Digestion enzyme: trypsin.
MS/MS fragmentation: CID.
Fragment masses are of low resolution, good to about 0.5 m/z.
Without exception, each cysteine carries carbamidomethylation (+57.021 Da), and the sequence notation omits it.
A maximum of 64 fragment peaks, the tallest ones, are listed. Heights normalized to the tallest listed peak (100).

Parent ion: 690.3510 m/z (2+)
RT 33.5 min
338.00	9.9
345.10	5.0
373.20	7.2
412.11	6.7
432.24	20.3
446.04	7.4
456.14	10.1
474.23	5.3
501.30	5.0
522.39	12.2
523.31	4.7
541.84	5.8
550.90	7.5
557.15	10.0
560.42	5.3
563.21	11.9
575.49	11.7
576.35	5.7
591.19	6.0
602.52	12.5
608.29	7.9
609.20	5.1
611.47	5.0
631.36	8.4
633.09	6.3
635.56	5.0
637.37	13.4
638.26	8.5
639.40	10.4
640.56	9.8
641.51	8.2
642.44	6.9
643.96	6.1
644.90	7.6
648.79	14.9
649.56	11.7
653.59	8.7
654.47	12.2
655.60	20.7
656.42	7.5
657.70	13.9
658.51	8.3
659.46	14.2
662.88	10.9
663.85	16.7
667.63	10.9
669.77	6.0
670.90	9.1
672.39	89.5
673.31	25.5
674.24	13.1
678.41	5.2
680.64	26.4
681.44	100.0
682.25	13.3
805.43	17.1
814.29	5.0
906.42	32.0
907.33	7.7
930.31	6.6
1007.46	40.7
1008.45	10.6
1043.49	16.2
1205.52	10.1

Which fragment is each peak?
y(4) (432.24), y(5) (563.21), y(7) (805.43), y(8) (906.42), y(9) (1007.46), y(11)++ (611.47), b(4) (373.20), b(5) (474.23), b(12) (1205.52), b(5)-H2O (456.14), b(7)-NH3 (672.39), precursor-H2O++ (681.44), y(8) isotope (907.33), y(9) isotope (1008.45)

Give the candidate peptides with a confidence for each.
TGTLTTNQMSAVR (secure, 99%)

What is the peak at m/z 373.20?
The peak at m/z 373.20 is the ion b(4), which here means the first 4 residues (TGTL), charge 1+.

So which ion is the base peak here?
For m/z 681.44, the assignment is precursor-H2O++: the whole peptide after loss of water.